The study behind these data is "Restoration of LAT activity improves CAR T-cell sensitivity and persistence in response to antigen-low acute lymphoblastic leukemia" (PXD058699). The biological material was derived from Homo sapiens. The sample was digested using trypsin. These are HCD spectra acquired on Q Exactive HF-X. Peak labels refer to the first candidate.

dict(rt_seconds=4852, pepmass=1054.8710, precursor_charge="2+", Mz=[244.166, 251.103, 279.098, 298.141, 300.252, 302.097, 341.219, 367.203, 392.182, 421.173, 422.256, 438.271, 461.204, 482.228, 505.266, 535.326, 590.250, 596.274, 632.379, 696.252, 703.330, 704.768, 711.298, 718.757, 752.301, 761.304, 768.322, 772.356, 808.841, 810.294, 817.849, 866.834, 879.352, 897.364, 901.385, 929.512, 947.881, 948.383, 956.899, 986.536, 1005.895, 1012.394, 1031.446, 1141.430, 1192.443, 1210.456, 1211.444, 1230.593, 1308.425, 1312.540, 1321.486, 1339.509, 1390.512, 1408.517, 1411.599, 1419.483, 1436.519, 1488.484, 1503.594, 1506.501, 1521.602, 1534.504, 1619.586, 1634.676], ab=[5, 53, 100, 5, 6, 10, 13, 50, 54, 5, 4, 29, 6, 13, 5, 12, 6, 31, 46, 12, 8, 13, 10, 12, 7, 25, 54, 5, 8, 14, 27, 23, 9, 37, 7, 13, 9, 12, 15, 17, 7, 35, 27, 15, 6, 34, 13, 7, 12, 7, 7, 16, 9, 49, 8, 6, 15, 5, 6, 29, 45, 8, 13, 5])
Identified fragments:
y3 +GER(+6)	367.203
y4 +D	482.228
y5 +N	596.274
y6 +D	711.298
y7 +G	768.322
y8 +E	897.364
y9 +D	1012.394
y10 +E	1141.430
y11 +S(ph)	1308.425
b2 +DY	279.098
b3 +L	392.182
b4 +L	505.266
y8-H2O	879.352
y11-H3PO4	1210.456
y12-H3PO4	1339.509
y13-H3PO4	1506.501
y14-H3PO4	1619.586
y14-H3PO4²⁺	810.294
y15-H3PO4²⁺	866.834
b6-H3PO4	703.330
a2	251.103
int. DEG	302.097
Top candidate: DYLLS(ph)ES(ph)EDEGDNDGER(+6) - very strong
PTMs: phosphorylation on S5, phosphorylation on S7 and a heavy SILAC label on R17
Formula: C71[13C]6H117N21O44P2
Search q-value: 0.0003